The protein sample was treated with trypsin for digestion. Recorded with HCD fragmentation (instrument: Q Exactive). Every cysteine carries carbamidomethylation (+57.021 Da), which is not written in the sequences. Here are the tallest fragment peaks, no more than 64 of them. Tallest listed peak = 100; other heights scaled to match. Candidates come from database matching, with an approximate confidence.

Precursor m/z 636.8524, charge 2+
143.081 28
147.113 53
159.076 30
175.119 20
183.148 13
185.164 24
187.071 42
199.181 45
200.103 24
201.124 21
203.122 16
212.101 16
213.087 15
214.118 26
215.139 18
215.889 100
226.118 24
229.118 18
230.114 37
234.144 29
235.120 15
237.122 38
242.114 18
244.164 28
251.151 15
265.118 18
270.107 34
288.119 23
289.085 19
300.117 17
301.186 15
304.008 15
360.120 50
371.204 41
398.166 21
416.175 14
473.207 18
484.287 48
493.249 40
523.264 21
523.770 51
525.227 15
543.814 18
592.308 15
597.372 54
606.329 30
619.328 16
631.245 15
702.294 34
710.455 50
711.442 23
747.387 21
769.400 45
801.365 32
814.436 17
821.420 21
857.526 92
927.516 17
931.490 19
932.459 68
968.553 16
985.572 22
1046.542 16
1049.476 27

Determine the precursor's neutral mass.
The m/z less the proton mass (1.00728), all multiplied by 2, is 1271.690 Da.

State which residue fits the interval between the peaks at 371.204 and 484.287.
The two peaks differ by 113.083; this matches leucine or isoleucine (L/I), residue mass 113.084.

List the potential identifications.
DATQFIILHSK - 0.99

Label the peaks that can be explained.
y7: 857.53
y5: 597.37
y1: 147.11
y6: 710.46
y4: 484.29
b2: 187.07
y3: 371.20
b3-H2O: 270.11
a2: 159.08
y2: 234.14
b3: 288.12
y8: 985.57
b4-H2O: 398.17
y9++: 543.81
y8-NH3: 968.55
b4: 416.18

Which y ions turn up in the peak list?
y1, y2, y3, y4, y5, y6, y7, y8 and y9.